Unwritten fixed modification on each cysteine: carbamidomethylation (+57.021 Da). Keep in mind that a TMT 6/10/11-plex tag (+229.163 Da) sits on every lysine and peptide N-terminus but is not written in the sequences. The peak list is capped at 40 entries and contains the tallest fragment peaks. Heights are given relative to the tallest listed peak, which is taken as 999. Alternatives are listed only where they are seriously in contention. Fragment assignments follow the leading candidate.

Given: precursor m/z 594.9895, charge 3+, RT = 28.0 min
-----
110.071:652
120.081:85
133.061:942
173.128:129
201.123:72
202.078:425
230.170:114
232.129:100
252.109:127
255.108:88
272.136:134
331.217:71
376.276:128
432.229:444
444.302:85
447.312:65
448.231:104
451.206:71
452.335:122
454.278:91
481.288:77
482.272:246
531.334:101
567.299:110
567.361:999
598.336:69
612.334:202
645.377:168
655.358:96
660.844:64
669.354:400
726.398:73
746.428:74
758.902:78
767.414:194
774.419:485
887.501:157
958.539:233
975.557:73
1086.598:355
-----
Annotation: y1 +N at 133.061 | y2 +V at 232.129 | b1 +T at 331.217 | b2 +L at 444.302 | b3 +S at 531.334 | b4 +N at 645.377 | b5 +E at 774.419 | b6 +I at 887.501 | b7 +A at 958.539 | b8 +Q at 1086.598 | b9^2+ +H at 612.334 | b10^2+ +N at 669.354 | b10-NH3^2+ at 660.844 | b12-H2O^2+ at 767.414 | a5 at 746.428 | LS-CO internal at 173.128 | LS internal at 201.123 | HN internal at 252.109 | AQHN internal at 451.206 | Imm-H at 110.071 | cleaved tag at 230.170
Putative peptide: TLSNEIAQHNITVN
Assignment confidence: 99%
Competing matches: none in contention
Elemental formula: C73[13C]4H128N21[15N]O26; Calculated mass: 1781.9475 Da; Error: -0.4 ppm; Matched intensity: 58%; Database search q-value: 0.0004; Cleavage: one end was not made by the enzyme

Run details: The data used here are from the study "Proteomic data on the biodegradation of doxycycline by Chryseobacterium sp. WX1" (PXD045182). Source organism: Chryseobacterium sp. P567. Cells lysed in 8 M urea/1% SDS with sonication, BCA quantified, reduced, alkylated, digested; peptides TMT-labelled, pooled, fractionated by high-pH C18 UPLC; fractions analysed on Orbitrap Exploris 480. Digestion: trypsin. Instrument and fragmentation method: Orbitrap Exploris 480, HCD.